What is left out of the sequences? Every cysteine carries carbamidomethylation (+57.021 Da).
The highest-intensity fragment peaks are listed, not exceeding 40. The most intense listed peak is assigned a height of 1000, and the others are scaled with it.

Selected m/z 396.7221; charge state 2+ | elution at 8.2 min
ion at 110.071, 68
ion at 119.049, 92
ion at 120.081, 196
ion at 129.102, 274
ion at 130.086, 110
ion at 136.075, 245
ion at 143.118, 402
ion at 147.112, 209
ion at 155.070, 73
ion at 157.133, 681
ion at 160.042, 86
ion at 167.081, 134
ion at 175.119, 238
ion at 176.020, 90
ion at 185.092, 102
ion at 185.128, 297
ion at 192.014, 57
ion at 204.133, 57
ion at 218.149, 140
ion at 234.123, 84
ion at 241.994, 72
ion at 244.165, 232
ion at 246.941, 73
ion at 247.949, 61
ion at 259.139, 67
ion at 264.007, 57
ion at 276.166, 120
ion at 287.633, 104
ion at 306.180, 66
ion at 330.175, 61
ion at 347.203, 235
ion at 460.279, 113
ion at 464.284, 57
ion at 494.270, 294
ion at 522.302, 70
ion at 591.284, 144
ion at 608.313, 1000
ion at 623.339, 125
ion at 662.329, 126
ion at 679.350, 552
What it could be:
* LANFATR (firm, 99%)
Modifications: none
Calculated monoisotopic mass: 791.4290 Da
Share of listed intensity explained: 55%
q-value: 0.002
Precursor neutral mass: 791.430 Da
Residues the ladder does not order: none
Peaks accounted for:
immonium F	120.081
a_2	157.133
y_1	175.119
b_2	185.128
y_2-NH3	259.139
y_2	276.166
y_3-NH3	330.175
y_3	347.203
y_4	494.270
y_5-NH3	591.284
y_5	608.313
y_6-NH3	662.329
y_6	679.350

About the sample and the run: The study's record names Dictyostelium discoideum and Salmonella enterica subsp. enterica serovar Typhimurium str. 14028S. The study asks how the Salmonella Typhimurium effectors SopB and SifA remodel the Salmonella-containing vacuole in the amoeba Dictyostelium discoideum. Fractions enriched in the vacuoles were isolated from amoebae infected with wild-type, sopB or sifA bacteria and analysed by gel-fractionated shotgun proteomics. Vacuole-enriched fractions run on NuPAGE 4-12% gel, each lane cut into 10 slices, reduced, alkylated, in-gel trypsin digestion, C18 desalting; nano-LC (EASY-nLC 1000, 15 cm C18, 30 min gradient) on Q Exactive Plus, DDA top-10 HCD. The sample: fraction: gel slice 5. The digestion used trypsin. The data were collected using HCD fragmentation.